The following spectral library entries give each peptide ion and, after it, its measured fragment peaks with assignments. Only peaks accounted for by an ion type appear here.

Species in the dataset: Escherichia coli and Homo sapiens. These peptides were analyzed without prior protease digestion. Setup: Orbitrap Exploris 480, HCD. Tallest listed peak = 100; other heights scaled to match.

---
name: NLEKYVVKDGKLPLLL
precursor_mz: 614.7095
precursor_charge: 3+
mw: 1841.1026
Mz: [132.102, 136.076, 200.140, 228.135, 245.187, 324.229, 357.172, 414.236, 455.325, 490.306, 631.316, 637.864, 648.336, 685.397, 685.899, 694.404, 719.413, 734.423, 747.413, 790.464, 799.477, 807.994, 846.476, 868.562, 996.650]
abundance: [40, 44, 100, 37, 34, 14, 15, 9, 22, 8, 8, 9, 20, 11, 18, 22, 8, 7, 35, 9, 25, 18, 14, 12, 12]
assignment: ["y1", "Y immonium", "a2", "b2", "y2", "LPL internal", "b3", "DGKL internal", "y4", "y9-NH3^2", "b5-NH3", "b11^2", "b5", "b12-H2O^2", "b12-NH3^2", "b12^2", "a6", "b13-NH3^2", "b6", "b14-H2O^2", "b14^2", "y14^2", "b7", "y8", "y9"]
How sure: confident

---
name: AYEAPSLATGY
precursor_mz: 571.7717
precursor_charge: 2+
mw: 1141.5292
Mz: [136.076, 182.081, 207.113, 235.108, 239.103, 280.165, 298.177, 340.150, 364.151, 369.214, 393.177, 435.185, 470.262, 690.350, 708.359, 714.352, 732.351, 761.391, 785.388]
abundance: [100, 65, 69, 41, 46, 11, 12, 13, 22, 16, 7, 7, 7, 9, 10, 7, 8, 5, 7]
assignment: ["Y immonium", "y1", "a2", "b2", "y2", "PSL-H2O internal", "PSL internal", "y3", "b3", "APSL internal", "y4-H2O", "b4", "PSLAT internal", "y7-H2O", "y7", "b7-H2O", "b7", "y8-H2O", "b8-H2O"]
How sure: confident

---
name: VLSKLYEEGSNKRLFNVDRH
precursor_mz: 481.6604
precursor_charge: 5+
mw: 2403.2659
Mz: [110.071, 120.081, 136.076, 156.077, 185.165, 213.160, 311.208, 312.177, 329.220, 427.204, 524.606, 524.942, 526.274, 567.623, 592.835, 621.975, 640.315, 649.860, 659.671, 693.373, 702.370, 721.884, 731.379, 786.405, 841.925, 850.928, 932.459, 988.999]
abundance: [31, 56, 46, 11, 100, 25, 15, 12, 15, 17, 11, 13, 9, 19, 8, 47, 12, 12, 66, 12, 24, 43, 38, 47, 7, 56, 45, 15]
assignment: ["H immonium", "F immonium", "Y immonium", "y1", "a2", "b2", "LSK-H2O internal", "y2", "LSK internal", "y3", "y13^3", "y13^3 iso1", "y4", "y14^3", "y9^2", "y15^3", "y5", "y10^2", "y16^3", "y11^2", "y17^3", "y12^2", "y18^3", "y13^2", "y14-H2O^2", "y14^2", "y15^2", "y16^2"]
How sure: confident

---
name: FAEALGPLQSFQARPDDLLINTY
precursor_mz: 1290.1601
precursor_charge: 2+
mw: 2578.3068
Mz: [120.081, 136.076, 188.103, 191.118, 201.087, 216.098, 219.113, 227.176, 228.135, 265.119, 268.165, 272.124, 283.129, 329.185, 339.205, 348.155, 379.161, 380.147, 385.210, 391.199, 396.225, 397.167, 419.193, 492.244, 493.236, 504.282, 532.279, 554.283, 561.304, 571.286, 589.299, 667.370, 781.420, 799.443, 927.490, 928.498, 978.988, 1063.540, 1140.580, 1143.577, 1219.634, 1271.626, 1272.660, 1273.622, 1281.664, 1401.692, 1418.723, 1499.776, 1516.794, 1565.803, 1652.852, 1763.886, 1780.910, 1843.911, 1844.900, 1991.033, 2031.058, 2048.066, 2070.104]
abundance: [44, 16, 18, 30, 40, 54, 66, 10, 18, 15, 14, 40, 30, 12, 23, 73, 32, 24, 17, 11, 18, 14, 100, 15, 10, 36, 26, 15, 17, 9, 27, 13, 12, 12, 14, 16, 12, 13, 12, 19, 29, 10, 11, 11, 9, 13, 27, 9, 34, 29, 87, 11, 25, 12, 15, 32, 13, 46, 11]
assignment: ["F immonium", "Y immonium", "QS-CO internal", "a2", "AE internal", "QS internal", "b2", "LL internal", "IN internal", "y2-H2O", "LGP internal", "AEA internal", "y2", "LQS internal", "PLQ internal", "b3", "y3-H2O", "y3-NH3", "AEAL internal", "a4", "GPLQ internal", "y3", "b4", "y4-H2O", "y4-NH3", "a5", "b5", "PDDLL internal", "a6", "b6-H2O", "b6", "PDDLLI internal", "b8-H2O", "b8", "b9", "b9 iso1", "b18^2", "y9", "b21-NH3^2", "b11-H2O", "y10", "b12-H2O", "y11-H2O", "y11-NH3", "p-NH3^2", "y12-NH3", "y12", "b14-NH3", "b14", "y13", "y14", "y15-NH3", "y15", "b17", "b17 iso1", "y17", "y18-NH3", "y18", "b19"]
How sure: confident

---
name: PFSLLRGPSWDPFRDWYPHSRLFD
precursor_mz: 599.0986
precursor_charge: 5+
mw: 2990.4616
Mz: [110.071, 120.081, 134.045, 136.076, 159.092, 173.129, 201.123, 217.134, 245.129, 332.160, 387.698, 419.205, 427.222, 436.225, 516.256, 579.284, 591.304, 595.700, 595.900, 610.796, 628.825, 637.332, 653.331, 653.666, 702.341, 707.681, 771.460, 774.388, 865.398, 868.423, 871.442, 887.444, 916.453, 979.484, 979.984]
abundance: [8, 46, 5, 40, 14, 8, 5, 67, 22, 8, 7, 13, 6, 38, 9, 100, 4, 6, 6, 8, 17, 43, 3, 5, 8, 3, 4, 30, 19, 21, 48, 8, 12, 6, 8]
assignment: ["H immonium", "F immonium", "y1", "Y immonium", "W immonium", "SL-CO internal", "SL internal", "a2", "b2", "b3", "y6^2", "FRD internal", "y7-H2O^2", "y7^2", "DPFR internal", "y13^3", "b15^3", "p-NH3^5", "p-NH3^5 iso1", "y9^2", "b11^2", "y5", "b16^3", "b16^3 iso1", "PFRDW internal", "b17^3", "b7", "y6", "PFRDWY internal", "y13^2", "y7", "y21^3", "y22^3", "b16^2", "b16^2 iso1"]
How sure: confident